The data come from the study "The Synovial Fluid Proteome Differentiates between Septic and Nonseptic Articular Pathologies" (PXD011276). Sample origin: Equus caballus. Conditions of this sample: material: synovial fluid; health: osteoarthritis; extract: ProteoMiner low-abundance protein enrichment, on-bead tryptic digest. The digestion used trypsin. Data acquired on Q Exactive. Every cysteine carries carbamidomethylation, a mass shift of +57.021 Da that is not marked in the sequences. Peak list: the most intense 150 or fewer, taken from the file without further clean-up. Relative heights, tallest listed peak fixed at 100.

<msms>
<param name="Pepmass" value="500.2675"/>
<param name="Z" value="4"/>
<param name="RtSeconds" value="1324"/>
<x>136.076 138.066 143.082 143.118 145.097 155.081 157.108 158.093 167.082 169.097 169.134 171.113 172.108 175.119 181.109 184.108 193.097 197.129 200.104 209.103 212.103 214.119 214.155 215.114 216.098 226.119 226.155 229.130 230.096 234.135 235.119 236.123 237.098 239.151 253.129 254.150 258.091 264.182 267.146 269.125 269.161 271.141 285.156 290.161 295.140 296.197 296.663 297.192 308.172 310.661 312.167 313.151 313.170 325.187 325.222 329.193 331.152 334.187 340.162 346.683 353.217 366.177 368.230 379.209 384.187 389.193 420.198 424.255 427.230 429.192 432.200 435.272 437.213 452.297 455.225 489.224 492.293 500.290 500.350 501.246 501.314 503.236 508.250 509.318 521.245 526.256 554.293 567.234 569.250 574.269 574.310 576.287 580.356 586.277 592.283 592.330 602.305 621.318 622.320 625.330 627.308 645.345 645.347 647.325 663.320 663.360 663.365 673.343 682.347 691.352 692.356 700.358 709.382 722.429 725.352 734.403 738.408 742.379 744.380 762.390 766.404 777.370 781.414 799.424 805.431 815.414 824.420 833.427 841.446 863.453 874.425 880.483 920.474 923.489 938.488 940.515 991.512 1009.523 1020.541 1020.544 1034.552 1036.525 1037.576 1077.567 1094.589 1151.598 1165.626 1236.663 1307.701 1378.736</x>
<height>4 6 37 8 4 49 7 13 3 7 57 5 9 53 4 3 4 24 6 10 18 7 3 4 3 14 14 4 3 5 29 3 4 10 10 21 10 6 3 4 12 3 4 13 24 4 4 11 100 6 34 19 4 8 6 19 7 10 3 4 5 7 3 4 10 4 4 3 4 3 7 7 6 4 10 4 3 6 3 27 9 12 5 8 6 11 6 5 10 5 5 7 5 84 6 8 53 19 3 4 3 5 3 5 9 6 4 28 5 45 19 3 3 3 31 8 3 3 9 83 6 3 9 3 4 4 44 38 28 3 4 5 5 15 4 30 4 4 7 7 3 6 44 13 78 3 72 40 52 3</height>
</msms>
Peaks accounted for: y1 at 175.119 | y3 at 329.193 | y4 at 489.224 | y5 at 586.277 | y6 at 742.379 | y7 at 841.446 | y8 at 940.515 | y9 at 1037.576 | y10 at 1094.589 | y11 at 1165.626 | y12 at 1236.663 | y13 at 1307.701 | y14 at 1378.736 | b2 at 171.113 | b3 at 308.172 | b6 2+ at 310.661 | b7 at 691.352 | b8 at 762.390 | b9 at 833.427 | y1-H2O at 157.108 | y1-NH3 at 158.093 | y2-NH3 at 215.114 | y3-NH3 at 312.167 | y5-NH3 at 569.250 | y6-NH3 at 725.352 | y7-NH3 at 824.420 | y8-NH3 at 923.489 | y9-NH3 at 1020.541 | y10-NH3 at 1077.567 | b3-H2O at 290.161 | b6-H2O at 602.305 | b7-H2O at 673.343 | b8-H2O at 744.380 | b9-H2O at 815.414 | a2 at 143.118 | a7 at 663.360 | a9 at 805.431 | int(AA) at 143.082 | int(GP) at 155.081 | int(PV-CO) at 169.134 | int(AH-CO) at 181.109 | int(PN-CO) at 184.108 | int(PV) at 197.129 | int(AAG) at 200.104 | int(AH) at 209.103 | int(PN) at 212.103 | int(AAA) at 214.119 | int(NT) at 216.098 | int(AGP) at 226.119 | int(PC-CO) at 230.096 | int(HP) at 235.119 | int(GPV) at 254.150 | int(PC) at 258.091 | int(AAAG) at 271.141 | int(AAAA) at 285.156 | int(PNT-H2O) at 295.140 | int(PVV) at 296.197 | int(PNT) at 313.151 | int(AGPV) at 325.187 | int(GPVV) at 353.217 | int(PNTA) at 384.187 | int(AHPN) at 420.198 | int(PVVR) at 452.297 | int(PNTAA) at 455.225 | int(PVVRPC) at 709.382 | int(HP) isotope at 236.123 | y3-NH3 isotope at 313.170 | b7 isotope at 692.356
Best hit: VAHPNTAAAAGPVVRPCPGR (99%)
Formula: C85H140N30O24S; Precursor mass error: +1.6 ppm; Explained intensity: 76%; Cleavages seen: 15 of 19; Protein: Alpha-2-HS-glycoprotein (AHSG, A0A5F5Q0V8); Taxon: Equus caballus